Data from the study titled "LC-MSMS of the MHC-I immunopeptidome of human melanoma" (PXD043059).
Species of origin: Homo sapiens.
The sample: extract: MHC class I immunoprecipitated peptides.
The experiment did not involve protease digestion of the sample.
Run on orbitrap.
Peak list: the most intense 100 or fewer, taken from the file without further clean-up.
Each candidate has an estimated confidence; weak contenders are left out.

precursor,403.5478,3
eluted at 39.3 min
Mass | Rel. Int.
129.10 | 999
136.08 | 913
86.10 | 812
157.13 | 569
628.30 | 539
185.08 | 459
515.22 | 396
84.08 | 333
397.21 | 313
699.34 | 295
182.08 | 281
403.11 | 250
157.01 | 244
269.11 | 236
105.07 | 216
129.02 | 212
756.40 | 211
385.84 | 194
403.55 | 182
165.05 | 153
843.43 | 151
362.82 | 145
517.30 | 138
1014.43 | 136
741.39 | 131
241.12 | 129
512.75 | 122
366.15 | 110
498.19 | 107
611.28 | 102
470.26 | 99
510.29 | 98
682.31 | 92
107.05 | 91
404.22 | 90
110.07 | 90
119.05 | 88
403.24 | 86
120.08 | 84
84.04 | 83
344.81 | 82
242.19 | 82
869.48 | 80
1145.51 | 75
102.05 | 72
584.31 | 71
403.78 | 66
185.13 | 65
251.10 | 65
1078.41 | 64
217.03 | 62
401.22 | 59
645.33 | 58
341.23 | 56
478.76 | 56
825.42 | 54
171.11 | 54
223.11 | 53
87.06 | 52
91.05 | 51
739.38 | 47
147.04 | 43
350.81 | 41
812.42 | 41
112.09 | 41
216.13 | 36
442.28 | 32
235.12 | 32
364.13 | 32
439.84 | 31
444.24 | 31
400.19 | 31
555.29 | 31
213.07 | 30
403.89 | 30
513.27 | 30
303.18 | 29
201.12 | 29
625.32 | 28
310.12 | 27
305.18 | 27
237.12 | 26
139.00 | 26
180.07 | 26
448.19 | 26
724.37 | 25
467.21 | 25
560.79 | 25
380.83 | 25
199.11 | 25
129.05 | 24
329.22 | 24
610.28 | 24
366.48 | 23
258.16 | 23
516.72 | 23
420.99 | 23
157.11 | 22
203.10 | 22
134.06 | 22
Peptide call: AIRENDIKSY [very strong, 99%]
Mods: none
Theoretical neutral mass: 1207.6197 Da
Cleavages seen: 8 of 9
Protein match: Flap endonuclease 1 (FEN1, P39748)
Protein's organism: Homo sapiens
Precursor neutral mass: 1207.622 Da
Residues whose order the peaks leave open: A1-I2
Fragment assignments:
182.08  y1
269.11  y2
397.21  y3
199.11  y3++
510.29  y4
625.32  y5
512.75  y8++
185.13  b2
341.23  b3
470.26  b4
584.31  b5
699.34  b6
812.42  b7
251.10  y2-H2O
682.31  b6-NH3
157.13  a2
442.28  a4
403.55  p+++
329.22  int IKS
400.19  int REN
444.24  int DIKS
515.22  int REND
84.04  immonium E-H2O
84.08  immonium K-NH3
86.10  immonium L/I
87.06  immonium N
102.05  immonium E
112.09  immonium R-NH3
136.08  immonium Y
403.89  p+++ isotope